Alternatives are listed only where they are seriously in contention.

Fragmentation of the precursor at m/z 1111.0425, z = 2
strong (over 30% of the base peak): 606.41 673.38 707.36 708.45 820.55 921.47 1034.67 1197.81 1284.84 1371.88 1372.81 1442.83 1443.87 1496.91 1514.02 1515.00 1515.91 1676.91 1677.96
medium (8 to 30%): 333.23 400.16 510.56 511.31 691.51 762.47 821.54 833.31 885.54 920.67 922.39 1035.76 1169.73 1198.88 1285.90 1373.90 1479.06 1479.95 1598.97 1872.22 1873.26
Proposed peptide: QSNSKYAASSYLTLTGSEWK (confidence 99%)
Calculated monoisotopic mass: 2220.0699 Da; Bond coverage: 12 of 19; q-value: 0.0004; Order taken from the database: Q1-K5, G16-E18, W19-K20
Marked peaks: y14 1514.02 | y6 707.36 | y12 1371.88 | y13 1442.83 | y15 13C 1677.96 | y15 1676.91 | y14 13C 1515.00 | y8 921.47 | y12 13C 1372.81 | y13 13C 1443.87 | y5 606.41 | y11 1284.84 | y9 1034.67 | y10 1197.81 | b14-18 or y14-17 1496.91 | y7 820.55 | y2 333.23 | b4-17 400.16 | y9 13C 1035.76 | b6-17 691.51 | y8 13C 922.39 | b9-17 920.67 | y11 13C 1285.90 | y10 13C 1198.88 | y7 13C 821.54 | b8-17 833.31 | b7-17 762.47 | b11-18 1169.73 | b15-17 1598.97

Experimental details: Sample source (organism): Ovis aries. Experimental condition: strain: Ile-de-France; material: granulosa cells from preovulatory follicles; fraction: gel band 3. The digesting enzyme was trypsin. The mass spectrometer was LTQ Orbitrap Velos. Fragment tolerance: 0.5 m/z.